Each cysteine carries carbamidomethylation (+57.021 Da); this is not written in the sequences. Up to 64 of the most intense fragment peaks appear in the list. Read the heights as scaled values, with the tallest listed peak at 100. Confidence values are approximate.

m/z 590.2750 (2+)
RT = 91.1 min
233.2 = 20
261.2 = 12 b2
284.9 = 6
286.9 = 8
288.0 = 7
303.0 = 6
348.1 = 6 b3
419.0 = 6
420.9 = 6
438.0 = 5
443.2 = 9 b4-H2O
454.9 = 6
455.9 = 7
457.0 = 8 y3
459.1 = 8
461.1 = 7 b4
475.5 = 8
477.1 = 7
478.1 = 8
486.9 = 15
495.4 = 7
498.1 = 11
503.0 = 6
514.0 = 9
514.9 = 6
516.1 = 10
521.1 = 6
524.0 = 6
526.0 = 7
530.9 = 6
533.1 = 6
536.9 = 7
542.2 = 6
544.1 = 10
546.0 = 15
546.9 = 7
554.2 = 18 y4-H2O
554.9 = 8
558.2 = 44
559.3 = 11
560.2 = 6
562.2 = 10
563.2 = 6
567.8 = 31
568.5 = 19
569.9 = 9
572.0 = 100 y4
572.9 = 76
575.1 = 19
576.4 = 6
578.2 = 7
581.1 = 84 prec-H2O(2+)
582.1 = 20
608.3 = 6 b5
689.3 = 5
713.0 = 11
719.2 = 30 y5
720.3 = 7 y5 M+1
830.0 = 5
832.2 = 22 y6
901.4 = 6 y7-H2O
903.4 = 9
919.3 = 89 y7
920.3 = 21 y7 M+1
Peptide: M[Oxidation]ISLFDM[Dioxidation]FK
Match probability: 0.90
PTMs: oxidation on M1 and dioxidation on M7; Molecular formula: C53H82N10O16S2; Calculated mass: 1178.5352 Da; Mass error: +0.2 ppm; Bonds covered: 5 of 8; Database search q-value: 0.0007; Source protein: L-serine dehydratase 1 (sdaA, P16095); Position in protein: 1-9

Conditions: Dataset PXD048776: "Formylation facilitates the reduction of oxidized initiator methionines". Organism: Escherichia coli. Enzymatic digestion was performed using trypsin. Ion dissociation was performed by CID. Fragment m/z values are accurate only to about 0.5.